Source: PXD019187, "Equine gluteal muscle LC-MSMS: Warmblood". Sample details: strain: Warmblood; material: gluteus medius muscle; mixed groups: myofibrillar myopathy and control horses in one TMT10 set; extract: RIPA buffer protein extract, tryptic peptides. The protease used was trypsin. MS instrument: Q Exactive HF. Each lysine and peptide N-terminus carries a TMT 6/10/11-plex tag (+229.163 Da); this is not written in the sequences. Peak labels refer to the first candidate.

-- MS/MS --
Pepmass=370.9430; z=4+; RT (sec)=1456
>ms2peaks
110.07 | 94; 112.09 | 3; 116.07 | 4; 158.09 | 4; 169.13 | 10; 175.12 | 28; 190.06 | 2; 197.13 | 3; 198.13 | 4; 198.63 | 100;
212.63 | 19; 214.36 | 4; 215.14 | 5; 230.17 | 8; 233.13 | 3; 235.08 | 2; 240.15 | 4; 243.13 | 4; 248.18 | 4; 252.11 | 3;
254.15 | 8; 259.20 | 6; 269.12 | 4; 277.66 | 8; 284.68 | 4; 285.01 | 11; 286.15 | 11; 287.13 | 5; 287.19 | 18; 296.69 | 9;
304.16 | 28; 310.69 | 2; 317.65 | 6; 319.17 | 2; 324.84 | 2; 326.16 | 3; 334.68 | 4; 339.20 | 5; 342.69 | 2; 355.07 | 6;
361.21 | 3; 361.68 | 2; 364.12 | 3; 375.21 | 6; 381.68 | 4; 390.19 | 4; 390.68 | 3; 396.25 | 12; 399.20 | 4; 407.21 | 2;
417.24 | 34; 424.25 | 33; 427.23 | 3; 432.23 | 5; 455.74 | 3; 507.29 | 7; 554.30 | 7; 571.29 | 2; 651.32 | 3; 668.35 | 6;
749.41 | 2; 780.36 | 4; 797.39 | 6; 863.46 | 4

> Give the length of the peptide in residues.
The peptide has 10 residues.

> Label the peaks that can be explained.
imm(H) 110.07
y3+ 417.24
b2+ 424.25
y1+ 175.12
y2+ 304.16
b2++ 212.63
b1+ 287.19
a2+ 396.25
b3++ 286.15
tag ion 230.17
y4++ 277.66
y4+ 554.30
b3-CH4SO+ 507.29
y5+ 668.35
y6+ 797.39
a1+ 259.20
y2-NH3+ 287.13
LE-CO internal 215.14
y5++ 334.68
LE internal 243.13
y6-H2O++ 390.19
b6-CH4SO+ 863.46
y6-NH3+ 780.36
y6++ 399.20
y1-NH3+ 158.09
imm(R-NH3) 112.09
y5-NH3++ 326.16
y6-NH3++ 390.68
y5-NH3+ 651.32
y7++ 455.74
NH internal 252.11
b3+ 571.29
b4++ 342.69
b5++ 407.21
b5-CH4SO+ 749.41

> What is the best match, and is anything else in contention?
GHM(ox)LENHIER [99%]

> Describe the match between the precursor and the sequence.
The mass error is -1.8 ppm, as the calculated m/z is 370.9437.

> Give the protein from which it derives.
Inter-alpha-trypsin inhibitor heavy chain H1 (ITIH1, A0A9L0S1S1), residues 554 to 563.

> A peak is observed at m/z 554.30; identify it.
The ion at m/z 554.30 is y4+, corresponding to the last 4 residues (HIER), charge 1+.

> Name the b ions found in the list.
b1, b2, b3, b4 and b5.